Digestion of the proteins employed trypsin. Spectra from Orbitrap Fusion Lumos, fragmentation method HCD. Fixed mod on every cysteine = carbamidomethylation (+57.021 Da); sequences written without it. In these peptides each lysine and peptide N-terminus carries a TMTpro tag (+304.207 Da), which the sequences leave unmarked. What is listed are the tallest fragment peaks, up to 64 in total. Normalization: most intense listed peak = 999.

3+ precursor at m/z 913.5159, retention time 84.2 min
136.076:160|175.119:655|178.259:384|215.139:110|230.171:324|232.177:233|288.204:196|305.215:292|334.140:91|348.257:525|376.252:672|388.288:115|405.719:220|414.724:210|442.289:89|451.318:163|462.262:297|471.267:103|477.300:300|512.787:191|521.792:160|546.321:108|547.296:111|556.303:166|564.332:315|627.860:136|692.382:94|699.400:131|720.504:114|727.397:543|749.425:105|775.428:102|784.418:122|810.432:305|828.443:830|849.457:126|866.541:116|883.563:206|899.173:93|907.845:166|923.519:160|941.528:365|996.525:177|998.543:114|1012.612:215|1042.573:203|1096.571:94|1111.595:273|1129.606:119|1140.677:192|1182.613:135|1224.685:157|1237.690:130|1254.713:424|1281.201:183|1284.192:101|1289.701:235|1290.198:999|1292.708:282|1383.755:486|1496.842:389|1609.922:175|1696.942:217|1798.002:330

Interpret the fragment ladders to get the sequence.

The neutral mass calculated from the precursor m/z 913.5159 and charge 3+ is 2737.526 Da.

y ladder as read from the C-terminus, with water plus a proton (19.018) as the base:
y1 175.119: +156.101 = R
y2 288.204: +113.085 = L/I
y3 720.504: +432.300 = K(+304.21)
y4 883.563: +163.059 = Y
y5 1012.612: +129.049 = E
y6 1140.677: +128.065 = Q
y7 1254.713: +114.036 = N
y8 1383.755: +129.042 = E
y9 1496.842: +113.087 = L/I
y10 1609.922: +113.080 = L/I
y11 1696.942: +87.020 = S
y12 1798.002: +101.060 = T
MH+ - last y ion: 940.53 = an unassigned stretch

From a start of one proton (1.007), the b ions read from the N-terminal end:
b1 376.252: +375.245 = A with the terminal +304.21
b2 477.300: +101.048 = T
b3 564.332: +87.032 = S
b4 727.397: +163.065 = Y
b5 828.443: +101.046 = T
b6 941.528: +113.085 = L/I
b7 1042.573: +101.045 = T
b8 1129.606: +87.033 = S

It matches ATSYTITSLIENQEYKIR, which is 2737.515 Da by calculation. Telling L from I takes more than these masses.

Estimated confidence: high, 99%
Assignments: [(136.076, "imm Y"), (175.119, "y1"), (215.139, "int. TI"), (288.204, "y2"), (305.215, "cleaved tag"), (348.257, "a1"), (376.252, "b1"), (442.289, "y4^2"), (477.300, "b2"), (546.321, "b3-18"), (564.332, "b3"), (627.860, "y7^2"), (692.382, "y8^2"), (699.400, "a4"), (720.504, "y3"), (727.397, "b4"), (810.432, "b5-18"), (828.443, "b5"), (866.541, "y4-17"), (883.563, "y4"), (907.845, "precursor-17^3"), (923.519, "b6-18"), (941.528, "b6"), (1012.612, "y5"), (1042.573, "b7"), (1111.595, "b8-18"), (1129.606, "b8"), (1140.677, "y6"), (1224.685, "b9-18"), (1237.690, "y7-17"), (1254.713, "y7"), (1383.755, "y8"), (1496.842, "y9"), (1609.922, "y10"), (1696.942, "y11"), (1798.002, "y12")]